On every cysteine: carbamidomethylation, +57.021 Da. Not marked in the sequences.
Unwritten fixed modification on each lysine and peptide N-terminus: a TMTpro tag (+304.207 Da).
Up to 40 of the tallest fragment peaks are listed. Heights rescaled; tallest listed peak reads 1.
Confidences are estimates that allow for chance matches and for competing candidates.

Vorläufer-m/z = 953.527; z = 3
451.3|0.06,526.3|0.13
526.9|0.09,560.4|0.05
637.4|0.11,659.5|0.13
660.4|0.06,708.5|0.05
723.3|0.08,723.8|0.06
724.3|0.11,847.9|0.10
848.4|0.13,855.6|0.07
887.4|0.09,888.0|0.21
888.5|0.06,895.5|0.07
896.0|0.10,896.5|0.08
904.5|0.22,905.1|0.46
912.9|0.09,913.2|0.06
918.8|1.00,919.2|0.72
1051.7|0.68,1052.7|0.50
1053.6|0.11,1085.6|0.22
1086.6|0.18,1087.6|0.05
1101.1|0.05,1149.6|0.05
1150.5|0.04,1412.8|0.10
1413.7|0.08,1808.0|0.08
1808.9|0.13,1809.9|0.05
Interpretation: AIAVGPNGTPDDPQGIPVFAWK
Certainty: 90%
Modifications: only the fixed ones | Elemental formula: C120[13C]14H206N28[15N]4O36 | Monoisotopic mass: 2857.5624 Da | Bonds covered: 10 of 21 | From protein: Adenosylhomocysteinase (ahcY, A0A291Q9P7) | Species: Streptomyces formicae | Measured neutral mass: 2857.559 Da
What each peak is:
451.3 → y1
637.4 → y2
708.5 → y3
855.6 → y4
1051.7 → y6
526.3 → y6++
724.3 → y10++
888.0 → y13++
1101.1 → y18++
560.4 → b3
659.5 → b4
1085.6 → b9
1412.8 → b12
848.4 → b15++
1808.0 → b16
904.5 → b16++
895.5 → b16-H2O++
660.4 → b4 iso1
1052.7 → y6 iso1
1086.6 → b9 iso1
1413.7 → b12 iso1

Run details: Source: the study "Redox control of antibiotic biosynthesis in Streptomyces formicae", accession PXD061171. Organism(s): Streptomyces formicae. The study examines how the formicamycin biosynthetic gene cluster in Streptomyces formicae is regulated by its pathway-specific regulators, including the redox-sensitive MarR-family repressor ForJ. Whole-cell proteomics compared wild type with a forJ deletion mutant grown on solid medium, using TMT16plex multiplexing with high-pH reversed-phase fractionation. Sample conditions: material: whole-cell biomass; medium: SFM agar; time: 5 days growth. Enzyme: trypsin. Instrument: Orbitrap Eclipse (fragmentation by CID). Fragment m/z values are accurate only to about 0.5.